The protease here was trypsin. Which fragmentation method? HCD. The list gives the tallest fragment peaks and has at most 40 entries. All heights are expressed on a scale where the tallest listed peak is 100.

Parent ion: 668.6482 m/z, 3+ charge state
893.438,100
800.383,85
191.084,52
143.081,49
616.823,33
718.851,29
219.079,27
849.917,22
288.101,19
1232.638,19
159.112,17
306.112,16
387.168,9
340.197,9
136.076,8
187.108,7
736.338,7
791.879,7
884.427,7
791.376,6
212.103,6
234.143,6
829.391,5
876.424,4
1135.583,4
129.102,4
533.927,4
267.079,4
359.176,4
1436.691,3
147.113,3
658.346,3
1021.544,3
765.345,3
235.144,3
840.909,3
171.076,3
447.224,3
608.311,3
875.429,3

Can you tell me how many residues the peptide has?
18 residues in total.

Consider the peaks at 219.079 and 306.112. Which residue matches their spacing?
Taking the difference yields 87.033, in agreement with serine (S), residue mass 87.032.

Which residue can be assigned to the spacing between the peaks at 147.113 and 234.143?
A gap of 87.030 fits serine (S), residue mass 87.032.

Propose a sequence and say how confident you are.
SMSVYCTPNKPSRTSMSK
Estimated probability: 99%

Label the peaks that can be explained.
y1-H2O 129.10, imm Y 136.08, y1 147.11, internal SV-CO 159.11, internal SV 187.11, a2 191.08, internal PN 212.10, b2 219.08, y2 234.14, internal YC 267.08, b3-H2O 288.10, b3 306.11, internal PNK 340.20, b4-H2O 387.17, y8++ 447.22, y11-NH3++ 608.31, y11++ 616.82, y12-H2O++ 658.35, y13++ 718.85, y14-H2O++ 791.38, y14-H2O++ M+1 791.88, y14++ 800.38, y15-H2O++ 840.91, y15++ 849.92, y8-H2O 875.43, y8-NH3 876.42, y16-H2O++ 884.43, y9 1021.54, y10 1135.58, y11 1232.64, y13 1436.69

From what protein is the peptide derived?
Sarcoplasmic/endoplasmic reticulum calcium ATPase 2 (ATP2A2, P16615, Homo sapiens), residues 493 to 510; the same sequence is also encoded elsewhere (other genes: 1).

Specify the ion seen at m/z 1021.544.
That peak, m/z 1021.544, is y9: the last 9 residues (KPSRTSMSK), charge 1+.